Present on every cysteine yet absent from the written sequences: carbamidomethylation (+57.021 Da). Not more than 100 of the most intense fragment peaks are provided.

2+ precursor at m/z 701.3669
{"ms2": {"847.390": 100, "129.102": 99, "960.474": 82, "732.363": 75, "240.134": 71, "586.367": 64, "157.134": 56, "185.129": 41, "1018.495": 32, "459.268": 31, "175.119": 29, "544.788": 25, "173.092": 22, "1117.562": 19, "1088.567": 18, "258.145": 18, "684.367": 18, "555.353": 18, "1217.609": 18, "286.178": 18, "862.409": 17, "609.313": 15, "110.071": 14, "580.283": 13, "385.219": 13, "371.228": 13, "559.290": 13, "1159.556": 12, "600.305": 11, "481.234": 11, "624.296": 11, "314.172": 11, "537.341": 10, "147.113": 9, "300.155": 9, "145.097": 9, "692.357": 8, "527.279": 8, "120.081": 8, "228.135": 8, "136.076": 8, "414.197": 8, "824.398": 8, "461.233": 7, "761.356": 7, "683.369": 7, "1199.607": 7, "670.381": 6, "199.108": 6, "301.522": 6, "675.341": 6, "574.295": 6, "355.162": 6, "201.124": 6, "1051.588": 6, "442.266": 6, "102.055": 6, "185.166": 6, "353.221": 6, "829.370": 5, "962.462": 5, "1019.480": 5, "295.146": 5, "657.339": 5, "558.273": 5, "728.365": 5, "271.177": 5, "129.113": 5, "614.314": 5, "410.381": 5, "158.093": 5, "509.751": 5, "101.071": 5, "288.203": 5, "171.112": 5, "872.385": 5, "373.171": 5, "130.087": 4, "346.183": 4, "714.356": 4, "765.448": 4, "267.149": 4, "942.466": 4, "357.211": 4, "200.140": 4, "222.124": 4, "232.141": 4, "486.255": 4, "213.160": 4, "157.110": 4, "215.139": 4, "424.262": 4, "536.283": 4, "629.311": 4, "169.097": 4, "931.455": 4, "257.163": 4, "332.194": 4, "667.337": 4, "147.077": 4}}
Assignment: AIEKLDGTDINGR, probability 99%
Modified residues: none; Chemical formula: C58H100N18O22; Calculated mass: 1400.7260 Da; Explained intensity: 55%; Backbone bonds with an ion: 11 of 12; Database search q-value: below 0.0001; Order not shown by the fragments: A1-I2
Peak identities: imm(E) 102.06; imm(R) 129.11; y1-H2O 157.11; a2 157.13; y1-NH3 158.09; y1 175.12; b2 185.13; int. IN-CO 200.14; int. IN 228.14; y2 232.14; int. EK-H2O 240.13; int. EK 258.15; a3 286.18; b3 314.17; y3 346.18; int. IEK-H2O 353.22; int. KLD 357.21; int. IEK 371.23; b4 442.27; y4 459.27; int. EKLD 486.26; b5-H2O 537.34; y10²⁺ 544.79; b5 555.35; y5 574.30; y11-H2O²⁺ 600.31; y11²⁺ 609.31; b12²⁺ 614.31; b6 670.38; y6 675.34; y7-H2O 714.36; y7 732.36; y8 847.39; y9-H2O 942.47; y9 960.47; y10 1088.57; y11-H2O 1199.61; y11 1217.61

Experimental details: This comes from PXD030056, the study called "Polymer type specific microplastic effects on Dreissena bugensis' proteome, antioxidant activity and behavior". Organism(s): Dreissena rostriformis bugensis. Sample conditions: material: digestive gland. Cleaved with trypsin. The instrument in this experiment was Q Exactive HF-X.